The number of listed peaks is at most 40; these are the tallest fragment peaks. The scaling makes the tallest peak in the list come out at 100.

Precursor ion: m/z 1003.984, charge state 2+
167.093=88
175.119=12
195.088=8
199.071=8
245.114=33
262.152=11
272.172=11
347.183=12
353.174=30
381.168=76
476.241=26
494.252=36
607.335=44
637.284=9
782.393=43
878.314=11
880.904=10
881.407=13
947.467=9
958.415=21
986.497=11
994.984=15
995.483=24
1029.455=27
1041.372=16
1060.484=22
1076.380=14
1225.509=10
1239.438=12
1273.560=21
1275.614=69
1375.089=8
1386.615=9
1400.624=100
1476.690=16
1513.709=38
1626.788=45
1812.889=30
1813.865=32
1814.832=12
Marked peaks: 167.09: a1; 175.12: y1; 353.17: a2; 381.17: b2; 476.24: b3-H2O; 494.25: b3; 607.34: b4; 782.39: y7; 881.41: b14(2+); 947.47: b7; 994.98: precursor-H2O(2+); 995.48: precursor-H2O(2+)+i; 1060.48: y9; 1400.62: y12; 1513.71: y13; 1626.79: y14; 1814.83: b15-H2O
Match: H[Carbamidomethyl]WILPQDYDHAQAEAR
Posterior probability: 50%
Could also be: [Carbamidomethyl]-HWILPQDYDHAQAEAR (40%)
From protein: Reticulocalbin-1 (RCN1, Q15293)
Position in protein: 271-286
Observed mass: 2005.953 Da

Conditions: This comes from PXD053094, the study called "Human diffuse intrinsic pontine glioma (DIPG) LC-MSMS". This sample is of Homo sapiens origin. Sample conditions: material: anti-Flag immunoprecipitate from whole-cell lysate; extract: Flag affinity pull-down, SDS-PAGE gel bands. Digestion protease: trypsin. The instrument in this experiment was Q Exactive HF; ions were fragmented by HCD.